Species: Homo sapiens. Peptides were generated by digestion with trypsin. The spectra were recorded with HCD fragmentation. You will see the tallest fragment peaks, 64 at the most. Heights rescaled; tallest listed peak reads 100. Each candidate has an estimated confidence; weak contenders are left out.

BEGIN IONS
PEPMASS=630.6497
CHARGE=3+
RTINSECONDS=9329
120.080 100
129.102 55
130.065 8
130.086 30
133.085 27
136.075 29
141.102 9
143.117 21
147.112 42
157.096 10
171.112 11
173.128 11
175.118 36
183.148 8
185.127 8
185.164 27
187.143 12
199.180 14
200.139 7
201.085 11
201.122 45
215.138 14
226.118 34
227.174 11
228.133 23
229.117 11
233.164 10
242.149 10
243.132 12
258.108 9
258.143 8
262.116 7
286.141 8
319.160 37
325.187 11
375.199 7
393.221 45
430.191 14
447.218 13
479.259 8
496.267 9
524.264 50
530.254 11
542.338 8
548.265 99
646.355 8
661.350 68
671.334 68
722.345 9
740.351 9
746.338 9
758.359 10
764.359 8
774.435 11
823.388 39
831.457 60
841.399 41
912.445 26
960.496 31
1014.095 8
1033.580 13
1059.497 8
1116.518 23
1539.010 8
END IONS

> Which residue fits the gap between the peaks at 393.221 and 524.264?
For a gap of 131.043, the match is methionine (M), with residue mass 131.040.

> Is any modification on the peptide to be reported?
Yes. The peptide carries the following: carbamylation on the N-terminus.

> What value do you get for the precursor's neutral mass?
A neutral mass of 1888.927 Da follows from (m/z − 1.00728) × 3.

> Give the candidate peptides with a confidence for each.
(+43.01)-VIHMFSTAEGLLTQGDK
Assignment confidence: firm

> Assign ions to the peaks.
y1: 147.112
y3: 319.160
y4: 447.218
y5: 548.265
y6: 661.350
y7: 774.435
y8: 831.457
y9: 960.496
b3: 393.221
b4: 524.264
b5: 671.334
b6: 758.359
b9: 1059.497
b9(2+): 530.254
b10: 1116.518
y1-18: 129.102
y1-17: 130.086
y4-17: 430.191
b6-18: 740.351
b7-18: 841.399
b8-18: 912.445
a4: 496.267
int GL-28: 143.117
int GL: 171.112
int LT-28: 187.143
int LL-28: 199.180
int AE: 201.085
int LT: 215.138
int LL: 227.174
int AEG: 258.108
Imm-F: 120.080

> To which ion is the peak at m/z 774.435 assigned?
Ion: y7. m/z: 774.435. Corresponds to the last 7 residues (LLTQGDK), charge 1+.

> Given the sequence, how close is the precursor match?
Expected m/z 630.6524; deviation -4.2 ppm.

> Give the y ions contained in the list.
y1, y3, y4, y5, y6, y7, y8 and y9.